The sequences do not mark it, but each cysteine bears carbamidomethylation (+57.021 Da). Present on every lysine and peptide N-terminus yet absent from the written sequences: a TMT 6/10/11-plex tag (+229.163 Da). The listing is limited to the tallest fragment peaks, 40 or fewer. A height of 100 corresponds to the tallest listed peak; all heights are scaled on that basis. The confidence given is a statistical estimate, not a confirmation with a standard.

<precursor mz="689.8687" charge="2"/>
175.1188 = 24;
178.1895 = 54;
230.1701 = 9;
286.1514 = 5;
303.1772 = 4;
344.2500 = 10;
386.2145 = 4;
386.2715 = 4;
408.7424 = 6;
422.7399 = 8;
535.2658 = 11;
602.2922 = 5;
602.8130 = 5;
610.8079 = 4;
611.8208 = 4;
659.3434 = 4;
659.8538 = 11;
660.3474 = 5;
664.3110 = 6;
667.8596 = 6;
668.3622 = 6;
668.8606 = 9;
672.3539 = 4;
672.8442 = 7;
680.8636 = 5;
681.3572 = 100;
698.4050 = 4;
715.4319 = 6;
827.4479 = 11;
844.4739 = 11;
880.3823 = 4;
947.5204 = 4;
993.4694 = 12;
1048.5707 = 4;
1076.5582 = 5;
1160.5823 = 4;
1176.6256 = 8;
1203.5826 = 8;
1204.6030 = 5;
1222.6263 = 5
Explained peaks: y1 +R 175.12, y2 +Q 303.18, y4 +MT 535.27, y5 +E 664.31, y7 +SE 880.38, y8 +L 993.47, b1 +R 386.27, b4 +LSE 715.43, b5 +E 844.47, b5^2+ 422.74, b7 +MT 1076.56, b8^2+ +Q 602.81, y2-NH3 286.15, y3-H2O 386.21, b4-NH3 698.41, b5-NH3 827.45, a7 1048.57, p-H2O^2+ 680.86, p-NH3^2+ 681.36, cleaved tag 230.17
Putative IDs:
1. RLSEEMTQR [0.99]
Modified residues: only the fixed ones
Formula: C53[13C]4H100N17[15N]O19S
Calculated monoisotopic mass: 1377.7237 Da
Precursor error: -0.6 ppm
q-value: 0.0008

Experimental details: Derived from Homo sapiens. Proteins were digested with trypsin. Mass spectrometer: Q Exactive. Fragmentation method: HCD.